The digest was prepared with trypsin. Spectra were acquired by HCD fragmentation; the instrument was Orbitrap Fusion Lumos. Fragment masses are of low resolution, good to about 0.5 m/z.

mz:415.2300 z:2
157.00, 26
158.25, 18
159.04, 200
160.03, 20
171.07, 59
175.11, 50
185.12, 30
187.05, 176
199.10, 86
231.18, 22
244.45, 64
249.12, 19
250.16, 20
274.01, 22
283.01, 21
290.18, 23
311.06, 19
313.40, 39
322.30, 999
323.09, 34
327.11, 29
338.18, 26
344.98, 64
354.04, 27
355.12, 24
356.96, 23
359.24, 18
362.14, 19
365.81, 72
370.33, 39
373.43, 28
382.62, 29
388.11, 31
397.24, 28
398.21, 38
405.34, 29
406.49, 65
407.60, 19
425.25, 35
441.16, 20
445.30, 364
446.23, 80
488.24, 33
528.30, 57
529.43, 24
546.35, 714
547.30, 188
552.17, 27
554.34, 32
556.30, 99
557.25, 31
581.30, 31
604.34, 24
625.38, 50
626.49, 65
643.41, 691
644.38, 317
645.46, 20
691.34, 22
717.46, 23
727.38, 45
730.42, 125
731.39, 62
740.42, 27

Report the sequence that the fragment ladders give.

In neutral form, the 2+ precursor at m/z 415.2300 has a mass of 828.445 Da.

y ions read from the C-terminal end; the starting point is water plus a proton (19.018):
y1 175.11: +156.09 = R
y ion 445.30: +270.19 = a gap that may be N + R (this step gives no order)
y ion 546.35: +101.05 = T
y ion 643.41: +97.06 = P
y ion 730.42: +87.01 = S
Final y -> MH+: 99.03 = V

b ions read from the N-terminal end; the starting point is a proton (1.007):
b ion 187.05: +186.04 = a gap that may be W, or A + D, or E + G, or S + V (this step gives no order)
b ion 556.30: +369.25 = residues left unassigned
Subtract the last b ion from the whole peptide (MH+, less water): 255.14 = a gap that may be R + V (this step gives no order)

From b 556.30, y 445.30 and the neutral mass: 171.14 = a gap that may be G + N (this step gives no order)
From b 556.30, y 175.11 and the neutral mass: 99.05 = V

These singly charged ions give only part of the sequence: VSPT[gap 171.14]VR.

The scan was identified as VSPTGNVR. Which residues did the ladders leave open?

The gap of 171.14 is GN, calculated 171.064.
The whole peptide comes to 828.445 Da, against 828.445 measured.

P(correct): 99%
Ion assignments: 159.04 a2, 175.11 y1, 187.05 b2, 322.30 y6++, 445.30 y4, 446.23 y4 13C, 546.35 y5, 547.30 y5 13C, 556.30 b6, 557.25 b6 13C, 625.38 y6-H2O, 643.41 y6, 644.38 y6 13C, 730.42 y7, 731.39 y7 13C